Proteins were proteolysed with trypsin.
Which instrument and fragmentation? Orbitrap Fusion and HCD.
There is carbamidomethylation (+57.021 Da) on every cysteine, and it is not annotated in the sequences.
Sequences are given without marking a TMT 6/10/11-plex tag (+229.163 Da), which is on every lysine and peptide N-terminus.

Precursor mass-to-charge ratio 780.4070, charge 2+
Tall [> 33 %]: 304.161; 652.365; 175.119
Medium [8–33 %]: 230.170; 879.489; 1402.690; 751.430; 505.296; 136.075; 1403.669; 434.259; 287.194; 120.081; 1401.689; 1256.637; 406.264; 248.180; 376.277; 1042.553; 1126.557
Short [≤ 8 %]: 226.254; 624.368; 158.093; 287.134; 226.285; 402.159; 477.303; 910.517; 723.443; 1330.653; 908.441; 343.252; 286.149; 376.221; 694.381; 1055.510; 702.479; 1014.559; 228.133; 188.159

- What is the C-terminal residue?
  R (arginine).

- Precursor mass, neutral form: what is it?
  The calculation (m/z − 1.00728) × 2 returns 1558.799 Da.

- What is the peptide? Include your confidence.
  {"GFAFVQYVN(+0.98)ER": "99%"}

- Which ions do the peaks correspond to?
  immonium F at 120.081; immonium Y at 136.075; y1-NH3 at 158.093; y1 at 175.119; internal VQ at 228.133; cleaved tag at 230.170; y2-H2O at 286.149; y2-NH3 at 287.134; b1 at 287.194; y2 at 304.161; y3-NH3 at 402.159; a2 at 406.264; b2 at 434.259; a3 at 477.303; b3 at 505.296; a4 at 624.368; b4 at 652.365; b5 at 751.430; b6 at 879.489; y7 at 908.441; a7 at 1014.559; b7 at 1042.553; y8 at 1055.510; y9 at 1126.557; b9 at 1256.637

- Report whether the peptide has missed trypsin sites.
  It has none.

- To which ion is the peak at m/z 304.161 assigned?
  Peak m/z 304.161 -> y2: the last 2 residues (ER), charge 1+.

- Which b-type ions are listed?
  b1, b2, b3, b4, b5, b6, b7 and b9.

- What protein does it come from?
  Heterogeneous nuclear ribonucleoproteins C1/C2 (HNRNPC, P07910), residues 51 to 61.